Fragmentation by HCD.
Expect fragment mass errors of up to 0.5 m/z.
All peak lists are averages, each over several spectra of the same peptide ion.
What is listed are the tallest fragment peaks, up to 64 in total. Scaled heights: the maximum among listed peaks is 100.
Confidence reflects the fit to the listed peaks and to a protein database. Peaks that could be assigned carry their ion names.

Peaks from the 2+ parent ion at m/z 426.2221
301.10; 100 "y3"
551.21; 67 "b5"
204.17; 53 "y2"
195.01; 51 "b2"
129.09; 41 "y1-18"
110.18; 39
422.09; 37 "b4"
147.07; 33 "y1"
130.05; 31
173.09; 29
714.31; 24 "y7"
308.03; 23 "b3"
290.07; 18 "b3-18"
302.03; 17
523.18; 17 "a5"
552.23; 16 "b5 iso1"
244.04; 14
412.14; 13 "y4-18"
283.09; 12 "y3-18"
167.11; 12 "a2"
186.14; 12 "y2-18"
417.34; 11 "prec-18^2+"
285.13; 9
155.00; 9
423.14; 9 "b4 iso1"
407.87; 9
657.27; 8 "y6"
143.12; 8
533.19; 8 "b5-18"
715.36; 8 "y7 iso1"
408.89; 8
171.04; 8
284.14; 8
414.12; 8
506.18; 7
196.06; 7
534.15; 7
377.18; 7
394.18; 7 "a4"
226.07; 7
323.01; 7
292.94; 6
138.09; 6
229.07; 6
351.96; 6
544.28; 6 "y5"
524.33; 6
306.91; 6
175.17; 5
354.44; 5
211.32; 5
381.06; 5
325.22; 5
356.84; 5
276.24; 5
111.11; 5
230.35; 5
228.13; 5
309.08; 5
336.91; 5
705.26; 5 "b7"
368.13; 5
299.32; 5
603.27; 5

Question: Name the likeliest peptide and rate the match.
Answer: HGLNEPGK (confidence 0.99)

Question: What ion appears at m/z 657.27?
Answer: Peak at m/z 657.27, assigned y6: the last 6 residues (LNEPGK), charge 1+.

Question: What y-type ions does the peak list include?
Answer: y1, y2, y3, y5, y6 and y7.

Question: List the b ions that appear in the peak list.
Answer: b2, b3, b4, b5 and b7.